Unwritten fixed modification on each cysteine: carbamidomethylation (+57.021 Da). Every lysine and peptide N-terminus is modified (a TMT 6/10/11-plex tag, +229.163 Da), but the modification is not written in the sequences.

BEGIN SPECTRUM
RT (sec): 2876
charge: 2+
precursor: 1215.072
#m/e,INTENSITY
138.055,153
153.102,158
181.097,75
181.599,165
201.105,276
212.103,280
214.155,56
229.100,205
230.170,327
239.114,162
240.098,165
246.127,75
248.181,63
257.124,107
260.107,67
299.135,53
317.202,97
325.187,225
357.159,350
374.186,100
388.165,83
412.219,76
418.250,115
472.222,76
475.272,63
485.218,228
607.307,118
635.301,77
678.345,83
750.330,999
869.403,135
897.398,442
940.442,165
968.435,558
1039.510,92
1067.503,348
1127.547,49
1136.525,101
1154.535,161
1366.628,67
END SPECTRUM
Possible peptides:
- STGCDFAVSPNLM[+15.9949]PMQQIST	low, 60%
- STGCDFAVSPNLMPM[+15.9949]QQIST	very low, 30%
Taxon: Rattus norvegicus
Peak assignments (first sequence): 201.105: internal-PM-CO | 212.103: internal-PN | 229.100: internal-PM | 230.170: cleaved tag | 257.124: internal-QQ | 260.107: internal-MQ | 299.135: internal-SPN | 317.202: b1 | 325.187: internal-PNL | 357.159: internal-PMQ | 388.165: internal-MQQ | 412.219: internal-SPNL | 418.250: b2 | 472.222: internal-PNLM[+15.9949] | 475.272: b3 | 485.218: internal-PMQQ | 607.307: a4 | 635.301: b4 | 750.330: b5 | 869.403: a6 | 897.398: b6 | 940.442: a7 | 968.435: b7 | 1039.510: a8 | 1067.503: b8 | 1136.525: b9-H2O | 1154.535: b9

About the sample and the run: Sample source (organism): Rattus norvegicus. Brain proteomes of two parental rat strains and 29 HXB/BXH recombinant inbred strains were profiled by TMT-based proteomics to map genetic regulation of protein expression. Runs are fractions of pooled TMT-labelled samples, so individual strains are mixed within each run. Experimental condition: material: whole brain. Digestion of the proteins employed trypsin. Peptides were fragmented with HCD and the spectra were recorded on Orbitrap Fusion.